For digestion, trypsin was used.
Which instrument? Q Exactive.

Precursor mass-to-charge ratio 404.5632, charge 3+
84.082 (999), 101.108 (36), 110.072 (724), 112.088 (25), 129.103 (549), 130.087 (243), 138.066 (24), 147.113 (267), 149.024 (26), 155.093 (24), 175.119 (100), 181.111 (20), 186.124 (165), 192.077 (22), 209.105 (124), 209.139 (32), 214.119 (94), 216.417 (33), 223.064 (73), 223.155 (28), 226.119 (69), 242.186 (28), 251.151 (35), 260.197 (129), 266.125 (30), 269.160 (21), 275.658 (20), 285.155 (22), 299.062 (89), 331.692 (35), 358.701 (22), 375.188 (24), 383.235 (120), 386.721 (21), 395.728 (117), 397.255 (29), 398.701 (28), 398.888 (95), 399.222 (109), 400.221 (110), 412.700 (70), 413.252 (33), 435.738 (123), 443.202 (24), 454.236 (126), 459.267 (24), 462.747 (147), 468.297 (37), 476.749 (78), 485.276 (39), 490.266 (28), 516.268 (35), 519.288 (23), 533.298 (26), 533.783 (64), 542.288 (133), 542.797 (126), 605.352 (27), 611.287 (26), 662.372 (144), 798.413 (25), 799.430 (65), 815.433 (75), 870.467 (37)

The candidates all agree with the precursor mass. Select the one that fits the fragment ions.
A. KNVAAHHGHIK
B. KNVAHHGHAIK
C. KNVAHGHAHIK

Option C: KNVAHGHAHIK. Count the b and y ions that match: 13 for A, 15 for B and 18 for C.

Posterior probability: 99%
Assignments: 147.11 (y1) | 260.20 (y2) | 397.26 (y3) | 468.30 (y4) | 605.35 (y5) | 662.37 (y6) | 331.69 (y6²⁺) | 799.43 (y7) | 400.22 (y7²⁺) | 870.47 (y8) | 435.74 (y8²⁺) | 485.28 (y9²⁺) | 542.29 (y10²⁺) | 413.25 (b4) | 275.66 (b5²⁺) | 815.43 (b8) | 476.75 (b9²⁺) | 533.30 (b10²⁺) | 129.10 (y1-H2O) | 130.09 (y1-NH3) | 242.19 (y2-H2O) | 533.78 (y10-NH3²⁺) | 226.12 (b2-NH3) | 798.41 (b8-NH3) | 101.11 (a1) | 398.89 (precursor-NH3³⁺) | 186.12 (internal NV-CO) | 209.11 (internal AH) | 214.12 (internal NV) | 223.16 (internal HI-CO) | 251.15 (internal HI) | 266.13 (internal AHG) | 285.16 (internal NVA) | 84.08 (imm. K-NH3) | 110.07 (imm. H) | 399.22 (precursor-NH3³⁺+i)